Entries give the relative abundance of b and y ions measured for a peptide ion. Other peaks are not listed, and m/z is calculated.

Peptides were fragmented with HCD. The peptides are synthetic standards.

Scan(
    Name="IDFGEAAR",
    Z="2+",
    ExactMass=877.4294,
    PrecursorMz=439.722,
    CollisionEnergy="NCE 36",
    data=[(175.119,43.5,"y1+"),(229.118,22.6,"b2+"),(246.156,5.8,"y2+"),(317.193,36.9,"y3+"),(446.236,13.0,"y4+"),(503.257,67.4,"y5+"),(650.326,100.0,"y6+"),(704.325,1.1,"b7+"),(765.353,58.3,"y7+")]
)

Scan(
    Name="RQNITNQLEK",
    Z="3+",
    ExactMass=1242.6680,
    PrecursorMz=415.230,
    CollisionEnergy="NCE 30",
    data=[(147.113,20.7,"y1+"),(200.109,1.8,"b3++"),(276.155,9.7,"y2+"),(285.167,16.0,"b2+"),(307.174,12.9,"b5++"),(364.196,3.9,"b6++"),(389.239,16.9,"y3+"),(399.210,100.0,"b3+"),(512.294,22.1,"b4+"),(517.298,6.0,"y4+"),(613.342,5.8,"b5+"),(631.341,30.8,"y5+"),(732.389,34.5,"y6+"),(855.443,2.1,"b7+")]
)

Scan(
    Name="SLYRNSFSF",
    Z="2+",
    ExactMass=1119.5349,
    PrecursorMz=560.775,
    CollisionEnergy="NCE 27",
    data=[(166.086,84.7,"y1+"),(201.123,21.6,"b2+"),(253.118,100.0,"y2+"),(361.185,4.8,"b6++"),(364.187,1.5,"b3+"),(400.187,2.1,"y3+"),(434.719,4.3,"b7++"),(460.717,4.1,"y7++"),(478.235,13.0,"b8++"),(517.259,0.8,"y8++"),(520.288,6.0,"b4+"),(601.262,0.4,"y5+"),(634.331,5.8,"b5+"),(721.363,25.1,"b6+"),(757.363,9.4,"y6+"),(868.431,91.2,"b7+"),(920.426,51.8,"y7+"),(955.463,51.9,"b8+"),(1033.510,0.8,"y8+")]
)

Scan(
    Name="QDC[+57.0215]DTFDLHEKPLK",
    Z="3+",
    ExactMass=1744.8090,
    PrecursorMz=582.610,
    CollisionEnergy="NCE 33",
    data=[(147.113,93.7,"y1+"),(244.093,39.4,"b2+"),(260.197,19.8,"y2+"),(357.250,100.0,"y3+"),(376.227,74.5,"y6++"),(404.123,3.2,"b3+"),(432.769,94.8,"y7++"),(485.345,42.6,"y4+"),(490.282,47.0,"y8++"),(519.150,3.1,"b4+"),(563.816,68.4,"y9++"),(614.340,85.0,"y10++"),(671.854,83.7,"y11++"),(751.446,69.3,"y6+"),(751.869,41.9,"y12++"),(800.359,9.8,"b13++"),(809.383,20.4,"y13++"),(864.530,23.8,"y7+"),(979.557,24.3,"y8+"),(1126.625,10.0,"y9+"),(1227.673,5.1,"y10+"),(1342.700,3.6,"y11+")]
)

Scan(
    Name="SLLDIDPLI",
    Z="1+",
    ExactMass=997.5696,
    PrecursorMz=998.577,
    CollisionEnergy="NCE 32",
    data=[(201.123,100.0,"b2+"),(245.186,22.3,"y2+"),(314.207,30.4,"b3+"),(342.239,96.3,"y3+"),(429.234,82.3,"b4+"),(542.318,9.9,"b5+"),(657.345,8.2,"b6+"),(754.398,8.1,"b7+"),(867.482,7.7,"b8+")]
)